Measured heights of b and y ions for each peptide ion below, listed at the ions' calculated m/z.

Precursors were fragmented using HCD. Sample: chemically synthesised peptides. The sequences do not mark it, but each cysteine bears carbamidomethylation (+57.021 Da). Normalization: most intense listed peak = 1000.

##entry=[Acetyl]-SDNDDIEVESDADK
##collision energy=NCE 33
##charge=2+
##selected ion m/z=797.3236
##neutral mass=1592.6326
	147.113 ... 400 (y1)
	262.140 ... 360 (y2)
	333.177 ... 410 (y3)
	359.120 ... 100 (b3)
	448.204 ... 260 (y4)
	474.147 ... 150 (b4)
	535.236 ... 570 (y5)
	589.174 ... 390 (b5)
	664.278 ... 670 (y6)
	702.258 ... 80 (b6)
	763.347 ... 640 (y7)
	892.389 ... 1000 (y8)
	1005.474 ... 350 (y9)
	1120.500 ... 310 (y10)
	1235.527 ... 110 (y11)
//

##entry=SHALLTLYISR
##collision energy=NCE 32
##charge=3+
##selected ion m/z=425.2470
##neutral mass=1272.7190
	175.119 ... 220 (y1)
	188.121 ... 10 (y3^2)
	225.098 ... 200 (b2)
	262.151 ... 330 (y2)
	269.653 ... 40 (y4^2)
	296.135 ... 370 (b3)
	312.179 ... 40 (b6^2)
	375.235 ... 630 (y3)
	409.219 ... 370 (b4)
	522.303 ... 210 (b5)
	538.298 ... 1000 (y4)
	623.351 ... 160 (b6)
	651.382 ... 200 (y5)
	736.435 ... 40 (b7)
	752.430 ... 40 (y6)
//

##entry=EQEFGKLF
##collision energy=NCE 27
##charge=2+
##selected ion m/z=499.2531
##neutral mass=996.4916
	166.086 ... 1000 (y1)
	258.108 ... 170 (b2)
	279.170 ... 220 (y2)
	407.265 ... 130 (y3)
	416.714 ... 40 (b7^2)
	464.287 ... 690 (y4)
	611.355 ... 470 (y5)
	719.336 ... 50 (b6)
	740.398 ... 500 (y6)
	832.420 ... 180 (b7)
//

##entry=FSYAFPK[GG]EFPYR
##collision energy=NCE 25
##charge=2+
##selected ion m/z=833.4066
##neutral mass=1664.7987
	235.108 ... 40 (b2)
	398.171 ... 110 (b3)
	435.235 ... 60 (y3)
	469.208 ... 220 (b4)
	525.772 ... 300 (y7^2)
	582.303 ... 60 (y4)
	599.306 ... 200 (y8^2)
	616.277 ... 100 (b5)
	634.825 ... 50 (y9^2)
	711.346 ... 30 (y5)
	716.356 ... 110 (y10^2)
	759.872 ... 40 (y11^2)
	953.484 ... 40 (y6)
	1050.537 ... 1000 (y7)
	1084.510 ... 30 (b8)
	1197.605 ... 320 (y8)
	1231.578 ... 20 (b9)
	1268.642 ... 120 (y9)
	1431.706 ... 30 (y10)
//

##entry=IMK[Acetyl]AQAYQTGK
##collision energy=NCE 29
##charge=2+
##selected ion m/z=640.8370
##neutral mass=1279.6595
	147.113 ... 30 (y1)
	204.134 ... 100 (y2)
	245.132 ... 170 (b2)
	305.182 ... 210 (y3)
	398.203 ... 20 (y7^2)
	415.237 ... 470 (b3)
	433.241 ... 120 (y4)
	486.274 ... 70 (b4)
	518.775 ... 360 (y9^2)
	584.295 ... 280 (y10^2)
	596.304 ... 200 (y5)
	614.333 ... 30 (b5)
	667.341 ... 310 (y6)
	685.370 ... 30 (b6)
	795.400 ... 410 (y7)
	848.433 ... 50 (b7)
	866.437 ... 1000 (y8)
	1036.542 ... 650 (y9)
	1167.583 ... 90 (y10)
//

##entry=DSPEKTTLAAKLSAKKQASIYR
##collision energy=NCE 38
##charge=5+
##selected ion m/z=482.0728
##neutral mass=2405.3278
	175.119 ... 740 (y1)
	203.066 ... 470 (b2)
	338.182 ... 540 (y2)
	422.251 ... 60 (y11^3)
	433.248 ... 200 (y7^2)
	451.266 ... 240 (y3)
	464.949 ... 120 (y12^3)
	488.628 ... 70 (y13^3)
	497.296 ... 300 (y8^2)
	512.307 ... 190 (y14^3)
	532.814 ... 180 (y9^2)
	538.298 ... 660 (y4)
	550.002 ... 90 (y15^3)
	576.330 ... 780 (y10^2)
	583.684 ... 50 (y16^3)
	609.336 ... 950 (y5)
	617.367 ... 60 (y17^3)
	632.872 ... 750 (y11^2)
	660.065 ... 40 (y18^3)
	696.920 ... 310 (y12^2)
	732.438 ... 230 (y13^2)
	737.394 ... 1000 (y6)
	764.441 ... 30 (y21^3)
	767.957 ... 260 (y14^2)
	824.499 ... 70 (y15^2)
	865.489 ... 600 (y7)
	875.023 ... 60 (y16^2)
	925.547 ... 90 (y17^2)
	993.584 ... 120 (y8)
	1064.621 ... 90 (y9)
	1151.653 ... 150 (y10)
	1264.737 ... 50 (y11)
//

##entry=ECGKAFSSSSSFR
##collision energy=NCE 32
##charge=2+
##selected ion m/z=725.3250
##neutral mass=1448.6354
	175.119 ... 61 (y1)
	290.081 ... 159 (b2)
	475.197 ... 49 (b4)
	496.251 ... 37 (y4)
	546.234 ... 159 (b5)
	552.278 ... 146 (y10^2)
	580.788 ... 122 (y11^2)
	583.283 ... 61 (y5)
	660.804 ... 183 (y12^2)
	670.315 ... 207 (y6)
	757.348 ... 561 (y7)
	904.416 ... 683 (y8)
	975.453 ... 1000 (y9)
	1103.548 ... 37 (y10)
	1160.569 ... 305 (y11)
//

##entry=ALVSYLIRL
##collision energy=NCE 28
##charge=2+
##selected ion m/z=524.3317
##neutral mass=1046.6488
	185.128 ... 520 (b2)
	284.197 ... 120 (b3)
	288.203 ... 60 (y2)
	339.221 ... 20 (y5^2)
	371.229 ... 40 (b4)
	401.287 ... 110 (y3)
	432.271 ... 50 (y7^2)
	514.371 ... 180 (y4)
	534.292 ... 10 (b5)
	647.376 ... 20 (b6)
	677.434 ... 300 (y5)
	764.466 ... 1000 (y6)
	863.535 ... 680 (y7)
//

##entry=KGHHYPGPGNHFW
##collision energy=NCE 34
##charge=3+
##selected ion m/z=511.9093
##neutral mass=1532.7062
	186.124 ... 60 (b2)
	205.097 ... 750 (y1)
	230.624 ... 220 (b4^2)
	302.137 ... 30 (y4^2)
	312.156 ... 670 (b5^2)
	323.183 ... 440 (b3)
	352.166 ... 630 (y2)
	360.682 ... 130 (b6^2)
	379.174 ... 590 (y6^2)
	389.193 ... 210 (b7^2)
	407.685 ... 50 (y7^2)
	437.720 ... 40 (b8^2)
	456.212 ... 870 (y8^2)
	460.242 ... 1000 (b4)
	466.230 ... 40 (b9^2)
	489.224 ... 260 (y3)
	523.252 ... 520 (b10^2)
	537.743 ... 50 (y9^2)
	591.781 ... 420 (b11^2)
	603.267 ... 80 (y4)
	606.273 ... 290 (y10^2)
	623.305 ... 990 (b5)
	660.289 ... 150 (y5)
	665.315 ... 80 (b12^2)
	703.313 ... 40 (y12^2)
	757.342 ... 550 (y6)
	777.379 ... 150 (b7)
	814.363 ... 580 (y7)
	911.416 ... 750 (y8)
	931.453 ... 20 (b9)
	1045.496 ... 190 (b10)
	1074.479 ... 40 (y9)
//

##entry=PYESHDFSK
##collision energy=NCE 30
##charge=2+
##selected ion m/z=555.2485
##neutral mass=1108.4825
	147.113 ... 250 (y1)
	234.145 ... 90 (y2)
	261.123 ... 470 (b2)
	381.213 ... 130 (y3)
	496.240 ... 240 (y4)
	506.722 ... 220 (y8^2)
	633.299 ... 110 (y5)
	720.331 ... 510 (y6)
	729.284 ... 250 (b6)
	849.374 ... 1000 (y7)
	876.352 ... 130 (b7)
	1012.437 ... 950 (y8)
//

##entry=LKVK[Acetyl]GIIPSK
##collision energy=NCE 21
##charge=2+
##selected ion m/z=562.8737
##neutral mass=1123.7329
	147.113 ... 90 (y1)
	234.145 ... 60 (y2)
	242.186 ... 330 (b2)
	331.198 ... 1000 (y3)
	341.255 ... 90 (b3)
	442.284 ... 100 (y8^2)
	444.282 ... 140 (y4)
	446.305 ... 20 (b8^2)
	506.332 ... 190 (y9^2)
	511.360 ... 130 (b4)
	568.382 ... 20 (b5)
	614.387 ... 250 (y6)
	681.466 ... 190 (b6)
	784.493 ... 240 (y7)
	794.550 ... 960 (b7)
	883.561 ... 690 (y8)
	891.603 ... 30 (b8)
	978.635 ... 70 (b9)
//

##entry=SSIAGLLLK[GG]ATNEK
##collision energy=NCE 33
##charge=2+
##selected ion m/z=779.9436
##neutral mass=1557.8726
	147.113 ... 160 (y1)
	175.071 ... 100 (b2)
	276.155 ... 60 (y2)
	288.155 ... 310 (b3)
	359.193 ... 150 (b4)
	390.198 ... 280 (y3)
	416.214 ... 150 (b5)
	491.246 ... 320 (y4)
	515.798 ... 80 (y8^2)
	529.298 ... 180 (b6)
	562.283 ... 600 (y5)
	600.851 ... 70 (y10^2)
	636.370 ... 70 (y11^2)
	642.382 ... 100 (b7)
	755.466 ... 50 (b8)
	804.421 ... 760 (y6)
	917.505 ... 1000 (y7)
	1030.589 ... 1000 (y8)
	1143.673 ... 290 (y9)
	1200.695 ... 890 (y10)
	1271.732 ... 500 (y11)
//